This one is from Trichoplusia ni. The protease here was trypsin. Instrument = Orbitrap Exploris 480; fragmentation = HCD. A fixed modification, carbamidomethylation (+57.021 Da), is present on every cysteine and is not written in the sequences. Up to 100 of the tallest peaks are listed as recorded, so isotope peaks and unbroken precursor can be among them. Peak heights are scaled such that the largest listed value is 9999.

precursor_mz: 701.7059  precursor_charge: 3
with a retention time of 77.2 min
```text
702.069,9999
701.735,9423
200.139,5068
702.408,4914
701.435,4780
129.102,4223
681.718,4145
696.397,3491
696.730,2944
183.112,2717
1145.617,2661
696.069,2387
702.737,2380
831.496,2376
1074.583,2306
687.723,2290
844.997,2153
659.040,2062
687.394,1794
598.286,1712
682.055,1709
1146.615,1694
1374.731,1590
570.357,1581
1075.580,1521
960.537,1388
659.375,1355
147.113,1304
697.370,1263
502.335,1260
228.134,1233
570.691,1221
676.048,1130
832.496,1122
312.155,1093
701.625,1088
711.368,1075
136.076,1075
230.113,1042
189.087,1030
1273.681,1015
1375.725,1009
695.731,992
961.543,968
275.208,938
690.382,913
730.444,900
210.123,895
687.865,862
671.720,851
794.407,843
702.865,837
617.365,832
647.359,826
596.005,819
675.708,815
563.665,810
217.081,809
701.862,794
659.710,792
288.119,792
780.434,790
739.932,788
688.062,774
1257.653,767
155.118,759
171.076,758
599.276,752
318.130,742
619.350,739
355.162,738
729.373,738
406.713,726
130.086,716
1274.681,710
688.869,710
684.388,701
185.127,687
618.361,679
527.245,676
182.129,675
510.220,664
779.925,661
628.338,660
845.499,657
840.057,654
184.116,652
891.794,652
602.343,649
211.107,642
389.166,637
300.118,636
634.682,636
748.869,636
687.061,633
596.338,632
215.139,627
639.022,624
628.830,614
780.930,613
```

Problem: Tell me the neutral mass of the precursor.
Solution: M = (m/z − 1.00728) × 3 = 2102.096 Da.

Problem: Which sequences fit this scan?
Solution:
* QVTSEALTQANETLDNLKK	99%

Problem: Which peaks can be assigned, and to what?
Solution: y1-H2O (129.10); y1-NH3 (130.09); y1 (147.11); a2 (200.14); b2-H2O (210.12); b2-NH3 (211.11); b2 (228.13); y2 (275.21); internal-SEA (288.12); internal-TSE-H2O (300.12); b3-NH3 (312.16); internal-TSE (318.13); internal-TSEA (389.17); y4 (502.34); b5-H2O (527.25); b6-H2O (598.29); y5 (617.37); y11-H2O++ (628.34); y11-NH3++ (628.83); y12++ (687.87); b7-H2O (711.37); b7 (729.37); y6 (730.44); y14++ (779.93); y14++ 13C (780.43); y14++ 13C2 (780.93); y7 (831.50); y7 13C (832.50); y8 (960.54); y8 13C (961.54); y9 (1074.58); y9 13C (1075.58); y10 (1145.62); y10 13C (1146.62); y11 (1273.68); y11 13C (1274.68); y12 (1374.73); y12 13C (1375.73)